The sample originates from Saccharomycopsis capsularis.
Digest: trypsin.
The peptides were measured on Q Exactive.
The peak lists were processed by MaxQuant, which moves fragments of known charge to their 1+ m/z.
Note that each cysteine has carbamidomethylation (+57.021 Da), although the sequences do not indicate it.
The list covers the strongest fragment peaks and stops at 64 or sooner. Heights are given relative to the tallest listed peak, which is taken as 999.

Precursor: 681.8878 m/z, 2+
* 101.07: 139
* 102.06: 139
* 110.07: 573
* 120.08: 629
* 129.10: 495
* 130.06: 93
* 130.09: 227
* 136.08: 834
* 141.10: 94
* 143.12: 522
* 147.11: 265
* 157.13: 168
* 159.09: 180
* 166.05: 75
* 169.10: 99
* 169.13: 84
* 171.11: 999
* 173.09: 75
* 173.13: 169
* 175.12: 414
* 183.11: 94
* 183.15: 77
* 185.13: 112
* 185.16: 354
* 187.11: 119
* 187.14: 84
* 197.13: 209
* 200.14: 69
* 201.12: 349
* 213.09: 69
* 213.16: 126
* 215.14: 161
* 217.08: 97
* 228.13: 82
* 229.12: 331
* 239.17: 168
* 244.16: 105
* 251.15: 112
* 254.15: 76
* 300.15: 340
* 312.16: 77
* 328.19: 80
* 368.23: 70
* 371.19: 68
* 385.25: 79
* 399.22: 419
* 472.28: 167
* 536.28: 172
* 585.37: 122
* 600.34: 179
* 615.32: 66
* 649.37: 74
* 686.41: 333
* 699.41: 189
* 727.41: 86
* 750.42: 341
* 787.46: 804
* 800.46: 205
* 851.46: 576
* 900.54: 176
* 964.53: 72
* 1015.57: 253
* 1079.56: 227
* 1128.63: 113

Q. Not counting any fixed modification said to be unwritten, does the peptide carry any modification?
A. Yes, namely oxidation on M11.

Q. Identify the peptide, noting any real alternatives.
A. VALDITTLTIM[Oxidation]R, probability 99%

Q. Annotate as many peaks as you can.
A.
* 143.12 = a2
* 171.11 = b2
* 175.12 = y1
* 300.15 = internal-ALD
* 399.22 = b4
* 472.28 = y4-CH4SO
* 536.28 = y4
* 585.37 = y5-CH4SO
* 649.37 = y5
* 686.41 = y6-CH4SO
* 750.42 = y6
* 787.46 = y7-CH4SO
* 851.46 = y7
* 900.54 = y8-CH4SO

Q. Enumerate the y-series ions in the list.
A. y1, y4, y5, y6 and y7.

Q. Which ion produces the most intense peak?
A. At m/z 171.11 the ion is b2, which denotes the first 2 residues (VA), charge 1+.

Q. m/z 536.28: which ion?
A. Peak at m/z 536.28, assigned y4: the last 4 residues (TIMR), charge 1+.